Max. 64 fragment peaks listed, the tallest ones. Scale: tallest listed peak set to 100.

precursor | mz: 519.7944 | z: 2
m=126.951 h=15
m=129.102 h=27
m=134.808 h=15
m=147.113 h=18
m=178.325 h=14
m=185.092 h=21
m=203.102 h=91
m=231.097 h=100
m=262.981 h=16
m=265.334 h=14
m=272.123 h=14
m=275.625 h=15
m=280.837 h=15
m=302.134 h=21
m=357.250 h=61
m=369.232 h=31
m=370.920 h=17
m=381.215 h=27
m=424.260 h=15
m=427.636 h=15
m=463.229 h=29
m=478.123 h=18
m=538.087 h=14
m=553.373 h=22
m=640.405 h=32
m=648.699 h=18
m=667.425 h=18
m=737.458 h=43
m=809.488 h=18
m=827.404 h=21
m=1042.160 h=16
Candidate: TEAPSPVPLK
Conf.: 99%
Modified residues: none; Formula: C47H79N11O15; Theoretical neutral mass: 1037.5757 Da; Precursor mass error: -1.4 ppm; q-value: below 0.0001; Protein: Histone-lysine N-methyltransferase ash1 (LOC113503482, A0A7E5WKR1); Species: Trichoplusia ni
Matched peaks:
ion	m/z
y1-18	129.102
y1	147.113
int PS	185.092
a2	203.102
b2	231.097
b3	302.134
y3	357.250
y7^2	369.232
int PSPV	381.215
y5	553.373
y6	640.405
y7	737.458

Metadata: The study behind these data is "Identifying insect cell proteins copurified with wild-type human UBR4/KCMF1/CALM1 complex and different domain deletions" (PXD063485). Species of origin: Trichoplusia ni. Sample details: strain: High Five cells; material: purified recombinant human UBR4/KCMF1/CALM1 complex with copurified insect proteins; extract: HisTrap affinity and size-exclusion purification. Protein cleavage by trypsin. Spectra were recorded on Orbitrap Exploris 480 using HCD fragmentation.